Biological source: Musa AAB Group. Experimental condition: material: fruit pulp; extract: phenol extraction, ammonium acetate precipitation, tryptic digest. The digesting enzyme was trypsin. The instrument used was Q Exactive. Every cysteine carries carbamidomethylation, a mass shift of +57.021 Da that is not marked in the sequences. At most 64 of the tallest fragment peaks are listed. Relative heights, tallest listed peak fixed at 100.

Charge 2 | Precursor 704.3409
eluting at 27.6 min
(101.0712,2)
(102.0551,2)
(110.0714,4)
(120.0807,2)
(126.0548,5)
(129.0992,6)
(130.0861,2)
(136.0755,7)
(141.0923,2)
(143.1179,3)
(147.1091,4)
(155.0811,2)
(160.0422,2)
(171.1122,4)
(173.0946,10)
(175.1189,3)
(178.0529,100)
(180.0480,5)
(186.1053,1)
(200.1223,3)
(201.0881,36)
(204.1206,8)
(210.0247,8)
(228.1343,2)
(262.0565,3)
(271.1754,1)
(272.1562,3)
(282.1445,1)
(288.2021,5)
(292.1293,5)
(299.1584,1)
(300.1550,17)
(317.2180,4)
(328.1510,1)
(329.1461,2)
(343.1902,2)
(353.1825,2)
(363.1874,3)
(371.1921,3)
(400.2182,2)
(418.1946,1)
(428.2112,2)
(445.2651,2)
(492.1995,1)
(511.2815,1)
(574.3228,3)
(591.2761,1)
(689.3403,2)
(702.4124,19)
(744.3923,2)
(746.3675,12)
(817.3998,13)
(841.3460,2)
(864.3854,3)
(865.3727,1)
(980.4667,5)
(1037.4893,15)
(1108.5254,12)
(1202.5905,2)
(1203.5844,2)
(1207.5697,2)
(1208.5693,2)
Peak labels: 101.0712 Imm-Q | 102.0551 Imm-E | 130.0861 y1-NH3 | 136.0755 Imm-Y | 173.0946 a2 | 201.0881 b2 | 228.1343 int. VAG | 282.1445 b3-H2O | 292.1293 int. AGY | 300.1550 b3 | 317.2180 y3 | 353.1825 b4-H2O | 371.1921 b4 | 400.2182 a5 | 428.2112 b5 | 574.3228 y5 | 591.2761 b6 | 689.3403 y6 | 746.3675 y7 | 817.3998 y8 | 980.4667 y9 | 1037.4893 y10 | 1108.5254 y11
Candidate: AEVAGYAGDEQLGK
Confidence: secure
Other candidates: none
Modified residues: none
Mass error: -0.4 ppm
Explained intensity: 42%
Stretches of unproven order: A1-E2, E10-Q11, L12-K14